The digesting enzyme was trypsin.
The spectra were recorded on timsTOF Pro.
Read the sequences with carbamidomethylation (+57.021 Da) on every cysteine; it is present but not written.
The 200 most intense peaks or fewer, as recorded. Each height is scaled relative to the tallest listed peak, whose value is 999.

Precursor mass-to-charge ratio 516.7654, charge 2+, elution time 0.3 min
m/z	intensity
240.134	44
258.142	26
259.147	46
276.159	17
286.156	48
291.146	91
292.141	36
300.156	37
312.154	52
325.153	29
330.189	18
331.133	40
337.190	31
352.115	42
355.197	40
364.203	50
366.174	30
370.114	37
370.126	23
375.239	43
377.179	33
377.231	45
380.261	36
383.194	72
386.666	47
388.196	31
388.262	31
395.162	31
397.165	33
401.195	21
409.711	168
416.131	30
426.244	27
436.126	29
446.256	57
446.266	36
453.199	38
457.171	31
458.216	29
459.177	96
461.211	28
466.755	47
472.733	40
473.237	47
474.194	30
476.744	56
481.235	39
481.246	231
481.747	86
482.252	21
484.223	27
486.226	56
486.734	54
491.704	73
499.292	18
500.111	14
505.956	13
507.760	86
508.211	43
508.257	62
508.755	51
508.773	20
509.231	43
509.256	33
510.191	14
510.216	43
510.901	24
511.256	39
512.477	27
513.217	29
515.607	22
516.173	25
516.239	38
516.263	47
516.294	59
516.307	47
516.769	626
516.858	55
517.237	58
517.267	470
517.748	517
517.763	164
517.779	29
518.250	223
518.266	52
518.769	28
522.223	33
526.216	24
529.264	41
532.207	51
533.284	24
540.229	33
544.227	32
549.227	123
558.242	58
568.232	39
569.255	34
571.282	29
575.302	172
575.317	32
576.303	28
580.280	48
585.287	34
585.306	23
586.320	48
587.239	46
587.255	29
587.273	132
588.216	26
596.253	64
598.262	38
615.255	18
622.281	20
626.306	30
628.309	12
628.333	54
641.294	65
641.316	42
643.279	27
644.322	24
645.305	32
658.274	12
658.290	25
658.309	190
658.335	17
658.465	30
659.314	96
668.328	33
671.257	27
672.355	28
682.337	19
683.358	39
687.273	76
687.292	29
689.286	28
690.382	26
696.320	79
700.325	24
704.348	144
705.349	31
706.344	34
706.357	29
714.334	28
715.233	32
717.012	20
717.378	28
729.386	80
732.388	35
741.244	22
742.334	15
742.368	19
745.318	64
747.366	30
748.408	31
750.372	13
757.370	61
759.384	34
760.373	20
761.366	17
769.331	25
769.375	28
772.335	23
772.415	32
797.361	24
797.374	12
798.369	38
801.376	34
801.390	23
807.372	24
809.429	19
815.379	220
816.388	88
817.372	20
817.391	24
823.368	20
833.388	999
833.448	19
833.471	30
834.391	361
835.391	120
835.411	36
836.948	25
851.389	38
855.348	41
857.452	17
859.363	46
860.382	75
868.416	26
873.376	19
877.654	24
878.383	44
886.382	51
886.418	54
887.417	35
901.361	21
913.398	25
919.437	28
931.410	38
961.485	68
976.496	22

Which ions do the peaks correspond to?
276.159 y2; 446.256 y4; 575.302 y5; 704.348 y6; 833.388 y7; 961.485 y8; 481.246 y8²⁺; 458.216 b4; 587.273 b5; 658.309 b6; 757.370 b7; 886.418 b8; 258.142 y2-H2O; 815.379 y7-H2O; 472.733 y8-NH3²⁺; 312.154 b3-NH3; 569.255 b5-H2O; 868.416 b8-H2O; 507.760 p-H2O²⁺; 300.156 EAV internal; 473.237 y8-NH3²⁺ isotope; 481.747 y8²⁺ isotope; 482.252 y8²⁺ 2nd isotope; 508.257 p-H2O²⁺ isotope; 508.755 p-H2O²⁺ 2nd isotope; 509.256 p-H2O²⁺ 3rd isotope; 576.303 y5 isotope; 659.314 b6 isotope; 705.349 y6 isotope; 706.357 y6 2nd isotope; 816.388 y7-H2O isotope; 817.391 y7-H2O 2nd isotope; 834.391 y7 isotope; 835.391 y7 2nd isotope; 887.417 b8 isotope

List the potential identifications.
- AKEEEAVEK: firm, 99%

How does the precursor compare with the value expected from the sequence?
+2.7 ppm, based on a calculated m/z of 516.7640.

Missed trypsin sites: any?
Missed after K2; count 1.

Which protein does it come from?
Splicing factor 3A subunit 1 (EDS130_LOCUS13402, A0A814A862, Adineta ricciae), residues 260 to 268; number of other genes with the same peptide: 6.